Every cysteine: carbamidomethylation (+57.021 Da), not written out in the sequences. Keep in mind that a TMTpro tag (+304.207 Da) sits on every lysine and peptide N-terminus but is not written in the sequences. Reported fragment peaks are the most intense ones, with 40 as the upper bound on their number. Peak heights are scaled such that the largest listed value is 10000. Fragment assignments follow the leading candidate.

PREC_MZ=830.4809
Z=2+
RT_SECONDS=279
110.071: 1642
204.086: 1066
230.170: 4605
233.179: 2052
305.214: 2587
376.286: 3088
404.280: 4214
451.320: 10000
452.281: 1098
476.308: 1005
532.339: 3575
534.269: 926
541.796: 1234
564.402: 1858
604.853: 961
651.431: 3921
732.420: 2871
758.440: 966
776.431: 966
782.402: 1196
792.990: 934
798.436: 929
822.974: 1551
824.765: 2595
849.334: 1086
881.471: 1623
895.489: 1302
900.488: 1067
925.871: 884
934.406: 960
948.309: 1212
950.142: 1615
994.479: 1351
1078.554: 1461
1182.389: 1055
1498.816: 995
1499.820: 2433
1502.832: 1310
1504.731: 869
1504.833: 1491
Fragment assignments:
451.320	y1 +K
564.402	y2 +I
651.431	y3 +S
404.280	b1 +V
532.339	b2 +Q
732.420	b4 +AE
895.489	b5 +Y
1078.554	b7-H2O
376.286	a1
305.214	tag ion
Rank 1: VQAEYNSIK
Estimated probability: 0.99
Modifications: only the fixed ones
Formula: C62[13C]14H124N14[15N]4O22
Precursor error: -1.0 ppm
Explained intensity: 46%
Bond coverage: 7 of 8
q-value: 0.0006
Species: Homo sapiens
Precursor neutral mass: 1658.947 Da
Residues whose order the peaks leave open: A3-E4

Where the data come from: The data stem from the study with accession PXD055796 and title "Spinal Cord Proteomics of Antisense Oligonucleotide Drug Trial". Organism of origin: Homo sapiens. Conditions of this sample: run type: fraction series; material: spinal cord tissue; extract: high-pH reversed-phase peptide fraction; fraction: 86. Proteolytic enzyme: trypsin. Spectra were recorded on Orbitrap Astral using HCD fragmentation.